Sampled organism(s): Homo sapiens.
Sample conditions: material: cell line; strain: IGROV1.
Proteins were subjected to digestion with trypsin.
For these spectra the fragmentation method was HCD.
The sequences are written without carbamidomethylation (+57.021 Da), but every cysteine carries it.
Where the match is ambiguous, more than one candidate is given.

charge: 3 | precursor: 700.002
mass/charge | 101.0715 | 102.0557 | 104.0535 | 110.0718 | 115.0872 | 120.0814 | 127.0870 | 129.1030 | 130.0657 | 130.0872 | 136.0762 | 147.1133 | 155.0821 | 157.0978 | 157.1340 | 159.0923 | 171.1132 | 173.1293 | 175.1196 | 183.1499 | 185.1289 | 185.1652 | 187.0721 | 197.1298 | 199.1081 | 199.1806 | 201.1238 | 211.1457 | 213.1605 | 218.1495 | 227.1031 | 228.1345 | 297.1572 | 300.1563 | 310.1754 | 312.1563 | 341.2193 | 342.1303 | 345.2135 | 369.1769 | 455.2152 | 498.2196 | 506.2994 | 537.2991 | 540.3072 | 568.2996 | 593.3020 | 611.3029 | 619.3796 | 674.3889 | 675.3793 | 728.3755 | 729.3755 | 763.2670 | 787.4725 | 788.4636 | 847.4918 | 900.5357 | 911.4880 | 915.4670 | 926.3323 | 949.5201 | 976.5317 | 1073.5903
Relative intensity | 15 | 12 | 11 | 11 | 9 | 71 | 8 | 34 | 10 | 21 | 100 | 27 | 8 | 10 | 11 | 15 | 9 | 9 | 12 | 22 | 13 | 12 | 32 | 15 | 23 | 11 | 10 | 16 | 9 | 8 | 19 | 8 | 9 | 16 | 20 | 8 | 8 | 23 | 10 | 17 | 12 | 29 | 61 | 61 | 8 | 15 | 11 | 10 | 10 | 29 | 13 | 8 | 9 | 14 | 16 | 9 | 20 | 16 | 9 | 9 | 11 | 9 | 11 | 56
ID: WDGEGSMYVPEDLLPVYK 99%
Elemental formula: C97H140N20O30S | Calculated monoisotopic mass: 2096.9765 Da | Share of listed intensity explained: 46% | Bonds covered: 9 of 17 | Source protein: Pyridoxal kinase (PDXK, O00764) | Protein's organism: Homo sapiens | Precursor neutral mass: 2096.984 Da | Residues whose order the peaks leave open: W1-M7, D12-L13, P15-V16
Identified fragments: imm. E 102.06 | imm. M 104.05 | y_1-18 129.10 | y_1-17 130.09 | imm. Y 136.08 | y_1 147.11 | imm. W 159.09 | y_2 310.18 | int PED 342.13 | int PEDL 455.22 | y_4 506.30 | y_9^2+ 537.30 | int PEDLL 568.30 | y_5 619.38 | b_7 763.27 | y_7 847.49 | b_8 926.33 | y_8 976.53 | y_9 1073.59